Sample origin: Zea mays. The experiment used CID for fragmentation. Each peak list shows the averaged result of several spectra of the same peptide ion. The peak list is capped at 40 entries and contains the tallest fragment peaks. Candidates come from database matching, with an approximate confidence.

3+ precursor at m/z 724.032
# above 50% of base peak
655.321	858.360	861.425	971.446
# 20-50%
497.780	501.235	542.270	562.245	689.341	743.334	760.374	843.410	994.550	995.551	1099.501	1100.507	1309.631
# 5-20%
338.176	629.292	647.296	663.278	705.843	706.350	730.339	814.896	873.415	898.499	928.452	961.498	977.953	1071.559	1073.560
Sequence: VVDLDFATPLQLDNQYYR (99%)
Modified residues: none
Molecular formula: C99H148N24O31
Calculated mass: 2169.0742 Da
Bond coverage: 11 of 17
Labelled peaks:
mz,ion
971.446,y7+
655.321,y10++
858.360,y6+
861.425,b8+
501.235,y3+
760.374,b7+
542.270,b5+
843.410,b8-H2O+
743.334,y5+
1100.507,y8+ iso1
1099.501,y8+
1309.631,y10+
689.341,b6+
706.350,y11++ iso1
705.843,y11++
814.896,y13++
338.176,y2+
977.953,y16-NH3++
629.292,y4+
1071.559,b10+